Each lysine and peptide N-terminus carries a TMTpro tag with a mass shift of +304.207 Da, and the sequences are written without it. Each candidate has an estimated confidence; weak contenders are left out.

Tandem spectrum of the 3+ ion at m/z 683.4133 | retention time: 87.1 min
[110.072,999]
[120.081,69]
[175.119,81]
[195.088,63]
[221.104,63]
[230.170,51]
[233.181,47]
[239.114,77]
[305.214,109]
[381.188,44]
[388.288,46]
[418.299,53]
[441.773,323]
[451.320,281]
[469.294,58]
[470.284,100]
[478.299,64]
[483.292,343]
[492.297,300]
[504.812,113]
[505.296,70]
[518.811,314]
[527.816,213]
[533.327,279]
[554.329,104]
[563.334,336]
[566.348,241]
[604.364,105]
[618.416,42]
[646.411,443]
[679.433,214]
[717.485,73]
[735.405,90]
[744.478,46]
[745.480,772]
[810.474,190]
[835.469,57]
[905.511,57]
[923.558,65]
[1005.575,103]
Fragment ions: 451.320: y1, 566.348: y2, 679.433: y3, 810.474: y4, 923.558: y5, 418.299: b1, 533.327: b2, 646.411: b3, 745.480: b4, 441.773: b5 2+, 492.297: b6 2+, 527.816: b7 2+, 563.334: b8 2+, 483.292: b6-H2O 2+, 518.811: b7-H2O 2+, 554.329: b8-H2O 2+, 618.416: a3, 717.485: a4, 221.104: internal-HT-H2O, 239.114: internal-HT, 381.188: internal-HTAA, 110.072: H immonium, 305.214: tag ion
Peptide matches:
- LDLVHTAALMLDK: strong
Elemental formula: C80[13C]14H160N18[15N]4O25S; Calculated mass: 2047.1997 Da; Error: +9.0 ppm; Share of listed intensity explained: 83%; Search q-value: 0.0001; Protein match: U5 small nuclear ribonucleoprotein 200 kDa helicase (Snrnp200, Q6P4T2); Measured neutral mass: 2047.218 Da; Residues the ladder does not order: none

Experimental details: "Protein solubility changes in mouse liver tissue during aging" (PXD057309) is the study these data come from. Organism(s): Mus musculus. Conditions of this sample: run type: fraction series; material: liver; fraction: 15. The protease used was trypsin. Acquisition details: instrument Orbitrap Exploris 480, fragmentation HCD.